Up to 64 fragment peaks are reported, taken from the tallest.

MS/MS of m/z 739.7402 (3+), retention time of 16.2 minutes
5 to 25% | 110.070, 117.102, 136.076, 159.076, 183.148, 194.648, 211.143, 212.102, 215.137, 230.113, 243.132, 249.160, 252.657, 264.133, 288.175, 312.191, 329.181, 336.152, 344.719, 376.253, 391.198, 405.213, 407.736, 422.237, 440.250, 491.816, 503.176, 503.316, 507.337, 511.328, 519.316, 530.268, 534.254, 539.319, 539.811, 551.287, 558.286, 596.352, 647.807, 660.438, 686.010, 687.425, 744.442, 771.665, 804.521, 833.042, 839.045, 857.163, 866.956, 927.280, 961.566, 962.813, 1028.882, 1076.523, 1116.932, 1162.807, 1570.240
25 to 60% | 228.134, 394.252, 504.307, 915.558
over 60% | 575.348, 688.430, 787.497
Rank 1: [TMTpro]-AQALVQYLEEPLTQVAAS[Dehydrated] - 80%
Precursor neutral mass: 2216.199 Da
Labelled peaks: b4 688.430, b3 575.348, b5 787.497, b2 504.307, b6 915.558, VQ internal 228.134, immonium Y 136.076, y3 230.113, PLTQV internal 539.319, y2 159.076, PLT internal 312.191, y3-H2O 212.102, PLTQ internal 440.250, y4 329.181, PL internal 211.143, a4 660.438, LE internal 243.132, LT internal 215.137, b1 376.253, y6 558.286, QYL internal 405.213, VQY internal 391.198, PL-CO internal 183.148, QYLE internal 534.254

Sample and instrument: Sample source (organism): Homo sapiens. Experimental condition: run type: fraction series; material: spinal cord tissue; extract: high-pH reversed-phase peptide fraction; fraction: 87. Digested with trypsin. Instrument used: Orbitrap Astral. Fragmentation used: HCD.